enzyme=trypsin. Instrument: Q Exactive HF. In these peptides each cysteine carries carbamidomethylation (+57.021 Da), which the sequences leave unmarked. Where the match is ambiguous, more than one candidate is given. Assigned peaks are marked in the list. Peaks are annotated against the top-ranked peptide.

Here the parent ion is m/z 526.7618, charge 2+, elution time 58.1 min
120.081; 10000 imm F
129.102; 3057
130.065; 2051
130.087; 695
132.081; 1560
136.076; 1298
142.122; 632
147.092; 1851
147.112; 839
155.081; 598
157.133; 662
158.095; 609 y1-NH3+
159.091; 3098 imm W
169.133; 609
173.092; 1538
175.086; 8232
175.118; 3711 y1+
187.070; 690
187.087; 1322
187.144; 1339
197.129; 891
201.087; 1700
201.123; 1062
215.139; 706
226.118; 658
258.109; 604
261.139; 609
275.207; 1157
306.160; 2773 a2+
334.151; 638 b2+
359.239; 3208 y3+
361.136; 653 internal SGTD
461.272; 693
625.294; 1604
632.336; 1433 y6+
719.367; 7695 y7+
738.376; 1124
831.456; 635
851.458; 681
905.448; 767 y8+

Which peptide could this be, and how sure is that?
FWSGTDLAR
Estimated probability: 0.99

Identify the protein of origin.
Tol-Pal system protein TolQ (tolQ, B4ESS1, Proteus mirabilis), residues 56 to 64.

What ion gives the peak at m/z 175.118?
m/z 175.118 is y1+: the last residue (R), charge 1+.